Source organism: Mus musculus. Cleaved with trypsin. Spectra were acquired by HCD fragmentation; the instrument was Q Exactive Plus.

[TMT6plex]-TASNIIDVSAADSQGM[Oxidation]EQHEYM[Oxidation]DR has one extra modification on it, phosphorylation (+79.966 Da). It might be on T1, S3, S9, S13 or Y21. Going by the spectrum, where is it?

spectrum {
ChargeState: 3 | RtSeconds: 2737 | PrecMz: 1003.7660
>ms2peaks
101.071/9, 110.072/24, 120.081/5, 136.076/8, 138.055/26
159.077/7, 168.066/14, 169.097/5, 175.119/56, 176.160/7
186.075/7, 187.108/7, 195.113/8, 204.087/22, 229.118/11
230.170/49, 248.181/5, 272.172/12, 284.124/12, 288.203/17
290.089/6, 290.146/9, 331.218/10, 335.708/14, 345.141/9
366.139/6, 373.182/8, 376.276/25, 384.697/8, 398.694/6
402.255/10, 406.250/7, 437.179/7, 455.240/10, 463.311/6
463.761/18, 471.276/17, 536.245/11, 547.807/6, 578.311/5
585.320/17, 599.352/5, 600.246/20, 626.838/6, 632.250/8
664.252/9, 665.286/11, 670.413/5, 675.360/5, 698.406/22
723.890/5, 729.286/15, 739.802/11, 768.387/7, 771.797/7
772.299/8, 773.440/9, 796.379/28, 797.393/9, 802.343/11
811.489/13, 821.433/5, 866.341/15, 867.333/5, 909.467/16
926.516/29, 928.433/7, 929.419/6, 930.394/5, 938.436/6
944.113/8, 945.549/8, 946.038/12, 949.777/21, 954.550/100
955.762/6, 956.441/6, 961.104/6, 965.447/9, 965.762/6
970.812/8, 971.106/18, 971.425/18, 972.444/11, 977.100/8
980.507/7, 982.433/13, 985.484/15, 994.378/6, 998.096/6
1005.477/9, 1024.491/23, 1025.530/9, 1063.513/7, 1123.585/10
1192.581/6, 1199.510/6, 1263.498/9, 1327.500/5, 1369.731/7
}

S3 accounts for b1 at 331.218 and b2 at 402.255, which T1 cannot do. S3, not S9, is consistent with b5 at 796.379, b6 at 909.467 and b7 at 1024.491. Putting the modification on S3 matches b5 at 796.379, b6 at 909.467 and b7 at 1024.491; putting it on S13 does not. site: S3 | peptide: [TMT6plex]-TAS[Phospho]NIIDVSAADSQGM[Oxidation]EQHEYM[Oxidation]DR.

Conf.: 98%
Peaks accounted for: y1 (175.119), y2 (290.146), y3 (437.179), y4 (600.246), y5 (729.286), y6 (866.341), y10 (1327.500), y10^2 (664.252), y12^2 (771.797), b1 (331.218), b2 (402.255), b5 (796.379), b6 (909.467), b7 (1024.491), y3-CH4SO (373.182), y4-CH4SO (536.245), y6-CH4SO (802.343), y10-CH4SO (1263.498), y12-CH4SO^2 (739.802), b3-H3PO4 (471.276), b4-H3PO4 (585.320), b4-H2O (665.286), b5-H3PO4 (698.406), b6-H3PO4 (811.489), b7-H3PO4 (926.516), b9-H2O (1192.581), b12-H3PO4 (1369.731), a5 (768.387), parent-H3PO4^3 (971.106), parent-CH4SO^3 (982.433), parent-NH3^3 (998.096), int SAAD (345.141), immonium Q (101.071), immonium H (110.072), immonium Y (136.076), whole tag (230.170), y12^2 M+1 (772.299)